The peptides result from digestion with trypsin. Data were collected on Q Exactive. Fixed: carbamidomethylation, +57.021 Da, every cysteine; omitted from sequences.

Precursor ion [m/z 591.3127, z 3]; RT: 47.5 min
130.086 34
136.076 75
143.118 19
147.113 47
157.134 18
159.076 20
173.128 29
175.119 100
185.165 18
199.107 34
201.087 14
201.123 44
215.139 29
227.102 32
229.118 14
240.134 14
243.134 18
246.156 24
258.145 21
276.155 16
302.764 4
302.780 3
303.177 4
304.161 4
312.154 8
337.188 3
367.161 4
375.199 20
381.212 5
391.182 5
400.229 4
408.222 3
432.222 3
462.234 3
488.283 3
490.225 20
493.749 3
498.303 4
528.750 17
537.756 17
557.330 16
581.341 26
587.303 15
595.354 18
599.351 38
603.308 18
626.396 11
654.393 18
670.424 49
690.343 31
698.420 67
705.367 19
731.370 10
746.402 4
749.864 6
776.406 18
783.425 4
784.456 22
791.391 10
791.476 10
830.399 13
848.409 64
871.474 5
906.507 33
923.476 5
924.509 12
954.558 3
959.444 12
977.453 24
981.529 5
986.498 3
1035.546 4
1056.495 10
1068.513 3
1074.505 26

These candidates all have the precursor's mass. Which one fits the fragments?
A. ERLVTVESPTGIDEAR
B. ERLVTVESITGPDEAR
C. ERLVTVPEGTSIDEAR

C
Matched b and y ions stand at 10 for A, 9 for B and 16 for C.

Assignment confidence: 99%
What each peak is:
  173.128 int(VT-CO)
  175.119 y1
  199.107 int(PE-CO)
  201.087 int(EA)
  201.123 int(VT)
  227.102 int(PE)
  229.118 int(ID)
  246.156 y2
  375.199 y3
  490.225 y4
  498.303 b4
  528.750 y10-H2O 2+
  537.756 y10 2+
  581.341 b5-H2O
  599.351 b5
  603.308 y5
  670.424 a6
  690.343 y6
  698.420 b6
  791.391 y7
  830.399 y8-H2O
  848.409 y8
  906.507 b8-H2O
  924.509 b8
  959.444 y9-H2O
  977.453 y9
  981.529 b9
  1056.495 y10-H2O
  1074.505 y10
Probable co-eluting peptide: TGTFAGTFPAGR (2+), giving b2 159.076, y3 303.177, y4 400.229, y7 705.367, y8 776.406, y9 923.476